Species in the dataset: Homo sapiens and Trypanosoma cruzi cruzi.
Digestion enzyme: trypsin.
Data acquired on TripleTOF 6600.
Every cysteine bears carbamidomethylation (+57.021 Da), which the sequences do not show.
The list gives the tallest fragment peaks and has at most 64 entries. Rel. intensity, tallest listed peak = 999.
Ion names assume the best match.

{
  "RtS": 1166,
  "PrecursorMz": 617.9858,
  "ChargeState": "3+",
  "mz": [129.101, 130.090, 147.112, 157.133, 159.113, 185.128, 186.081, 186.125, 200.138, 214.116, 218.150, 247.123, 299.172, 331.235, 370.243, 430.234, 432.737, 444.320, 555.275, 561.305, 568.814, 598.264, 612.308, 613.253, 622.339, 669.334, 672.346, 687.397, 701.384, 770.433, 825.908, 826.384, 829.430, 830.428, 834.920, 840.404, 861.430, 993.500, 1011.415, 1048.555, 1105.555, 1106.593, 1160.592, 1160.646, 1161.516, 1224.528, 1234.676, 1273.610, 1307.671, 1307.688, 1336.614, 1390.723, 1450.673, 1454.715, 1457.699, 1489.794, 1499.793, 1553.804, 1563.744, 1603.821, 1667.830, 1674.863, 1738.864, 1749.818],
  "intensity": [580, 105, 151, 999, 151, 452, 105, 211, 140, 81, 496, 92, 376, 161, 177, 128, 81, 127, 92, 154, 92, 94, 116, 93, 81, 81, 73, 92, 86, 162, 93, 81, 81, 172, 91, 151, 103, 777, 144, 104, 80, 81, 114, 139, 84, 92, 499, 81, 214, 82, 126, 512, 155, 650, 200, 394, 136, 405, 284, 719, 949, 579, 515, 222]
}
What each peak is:
y1	147.112
y2	218.150
y3	331.235
y4	444.320
y6	687.397
y10	1160.646
y11	1307.671
y12	1454.715
y14	1667.830
y15	1738.864
b2	185.128
b3	299.172
y1-H2O	129.101
y2-H2O	200.138
y12-CH4SO	1390.723
y13-CH4SO	1489.794
y14-CH4SO	1603.821
y14-NH3 2+	825.908
y15-CH4SO	1674.863
y15-NH3 2+	861.430
a2	157.133
precursor-NH3 3+	612.308
Potential peptides:
- LANVM[Oxidation]M[Oxidation]GPYRQDLLAK - confident
Monoisotopic mass: 1850.9383 Da | Precursor mass error: -1.5 ppm | Backbone bonds with an ion: 11 of 15 | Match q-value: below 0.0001 | From protein: Vinculin (VCL, P18206) | Taxon: Homo sapiens | Measured neutral mass: 1850.936 Da | Residues whose order the peaks leave open: G7-R10, Q11-D12